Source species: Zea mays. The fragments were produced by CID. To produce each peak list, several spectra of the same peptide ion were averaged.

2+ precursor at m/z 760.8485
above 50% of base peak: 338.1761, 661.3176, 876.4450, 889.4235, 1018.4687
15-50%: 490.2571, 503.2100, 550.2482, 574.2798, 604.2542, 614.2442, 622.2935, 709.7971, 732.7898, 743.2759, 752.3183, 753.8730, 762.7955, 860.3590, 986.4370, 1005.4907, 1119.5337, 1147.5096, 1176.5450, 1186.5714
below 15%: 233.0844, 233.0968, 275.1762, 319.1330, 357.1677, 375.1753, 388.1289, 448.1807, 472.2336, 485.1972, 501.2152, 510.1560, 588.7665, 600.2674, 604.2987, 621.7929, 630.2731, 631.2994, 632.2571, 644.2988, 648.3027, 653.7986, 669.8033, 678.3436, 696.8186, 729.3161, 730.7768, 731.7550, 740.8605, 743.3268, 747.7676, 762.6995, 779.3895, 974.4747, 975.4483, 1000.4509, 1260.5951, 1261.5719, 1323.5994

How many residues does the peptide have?
The peptide has 13 residues.

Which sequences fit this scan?
EMLEEEVGNNTQK
Confidence: secure, 99%
Not ruled out: none

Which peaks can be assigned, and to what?
233.0968 is a2; 388.1289 is EEE internal; 485.1972 is b4-H2O; 490.2571 is y4; 501.2152 is LEEE internal; 503.2100 is b4; 604.2542 is a5; 604.2987 is y5; 614.2442 is b5-H2O; 621.7929 is y11-H2O 2+; 622.2935 is y11-NH3 2+; 632.2571 is b5; 644.2988 is y6-NH3; 661.3176 is y6; 743.2759 is b6-H2O; 752.3183 is precursor-NH3 2+; 860.3590 is b7; 889.4235 is y8; 1000.4509 is y9-H2O; 1018.4687 is y9; 1147.5096 is y10; 1260.5951 is y11

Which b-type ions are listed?
b4, b5 and b7.

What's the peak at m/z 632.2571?
m/z 632.2571 is identified as b5, representing the first 5 residues (EMLEE), charge 1+.